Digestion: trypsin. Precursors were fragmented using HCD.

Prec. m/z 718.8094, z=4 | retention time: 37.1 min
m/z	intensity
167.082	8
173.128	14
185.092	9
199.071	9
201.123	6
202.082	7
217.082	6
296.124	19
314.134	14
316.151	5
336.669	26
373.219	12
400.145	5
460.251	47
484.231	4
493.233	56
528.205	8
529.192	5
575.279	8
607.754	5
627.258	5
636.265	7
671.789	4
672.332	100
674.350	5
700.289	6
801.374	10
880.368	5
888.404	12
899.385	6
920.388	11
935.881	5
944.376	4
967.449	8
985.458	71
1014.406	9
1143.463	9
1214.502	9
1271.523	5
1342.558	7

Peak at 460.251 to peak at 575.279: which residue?
The interval measures 115.028 and matches aspartate (D), residue mass 115.027.

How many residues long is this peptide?
28 amino acid residues.

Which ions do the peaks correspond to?
167.082 (internal-PS-H2O) | 173.128 (a2) | 185.092 (internal-PS) | 199.071 (internal-SE-H2O) | 201.123 (b2) | 202.082 (internal-SN) | 217.082 (internal-SE) | 296.124 (internal-SEP-H2O) | 314.134 (internal-SEP) | 316.151 (b3) | 336.669 (y6++) | 373.219 (y3) | 460.251 (y4) | 484.231 (y9-H2O++) | 493.233 (y9++) | 575.279 (y5) | 607.754 (b11++) | 627.258 (b12-H2O++) | 636.265 (b12++) | 671.789 (b13++) | 672.332 (y6) | 700.289 (b14++) | 801.374 (y7) | 888.404 (y8) | 899.385 (b8) | 935.881 (b19-NH3++) | 967.449 (y9-H2O) | 985.458 (y9) | 1143.463 (b10) | 1214.502 (b11) | 1271.523 (b12) | 1342.558 (b13)

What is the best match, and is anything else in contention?
SLDLDHSMDEAGAGASNSEPSEPDSPTR (99%)

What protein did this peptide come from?
Rho GTPase-activating protein 22 (ARHGAP22, Q7Z5H3), residues 563 to 590.

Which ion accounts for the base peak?
At m/z 672.332 the ion is y6, which denotes the last 6 residues (PDSPTR), charge 1+.